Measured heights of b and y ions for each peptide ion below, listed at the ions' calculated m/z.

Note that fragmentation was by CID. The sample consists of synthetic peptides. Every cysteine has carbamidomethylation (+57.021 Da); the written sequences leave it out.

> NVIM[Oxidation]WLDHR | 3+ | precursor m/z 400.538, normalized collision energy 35
156.593 1% [y2^2+]
175.119 1% [y1]
214.106 15% [y3^2+]
214.119 15% [b2]
312.178 2% [y2]
327.203 1% [b3]
363.688 1% [y5^2+]
427.205 2% [y3]
437.205 5% [y6^2+]
474.238 1% [b4]
493.747 100% [y7^2+]
540.289 1% [y4]
543.282 5% [y8^2+]
660.317 1% [b5]
726.368 1% [y5]
873.404 1% [y6]
888.428 1% [b7]

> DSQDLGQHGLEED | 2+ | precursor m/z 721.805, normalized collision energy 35
263.087 8% [y2]
331.125 3% [b3]
350.151 1% [y6^2+]
392.130 10% [y3]
414.180 1% [y7^2+]
441.191 1% [b8^2+]
446.152 10% [b4]
499.233 2% [y9^2+]
505.214 2% [y4]
526.244 4% [b10^2+]
559.236 22% [b5]
562.235 3% [y5]
590.765 13% [b11^2+]
616.257 5% [b6]
620.776 23% [y11^2+]
655.286 100% [b12^2+]
664.292 21% [y12^2+]
699.294 29% [y6]
744.316 4% [b7]
827.353 3% [y7]
881.375 6% [b8]
884.374 53% [y8]
938.396 4% [b9]
997.458 15% [y9]
1051.480 54% [b10]
1112.485 15% [y10]
1180.523 55% [b11]
1240.544 1% [y11]
1309.566 1% [b12]

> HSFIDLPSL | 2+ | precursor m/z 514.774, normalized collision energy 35
219.134 2% [y2]
225.098 1% [b2]
243.129 1% [b4^2+]
316.187 72% [y3]
357.184 1% [b6^2+]
372.167 1% [b3]
405.711 11% [b7^2+]
429.271 4% [y4]
449.227 17% [b8^2+]
485.251 3% [b4]
544.298 2% [y5]
600.278 6% [b5]
657.382 1% [y6]
713.362 100% [b6]
804.450 1% [y7]
810.414 1% [b7]
891.482 1% [y8]
897.446 8% [b8]

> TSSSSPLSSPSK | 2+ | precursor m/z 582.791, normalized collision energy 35
189.087 11% [b2]
234.145 3% [y2]
276.119 2% [b3]
331.198 34% [y3]
358.203 4% [y7^2+]
363.151 3% [b4]
401.719 3% [y8^2+]
418.230 28% [y4]
445.235 1% [y9^2+]
450.183 12% [b5]
488.751 32% [y10^2+]
505.262 21% [y5]
532.267 7% [y11^2+]
547.236 8% [b6]
618.346 2% [y6]
660.320 7% [b7]
715.398 100% [y7]
747.352 9% [b8]
802.430 34% [y8]
834.384 14% [b9]
889.463 31% [y9]
931.437 1% [b10]
976.495 73% [y10]
1018.469 3% [b11]
1063.527 1% [y11]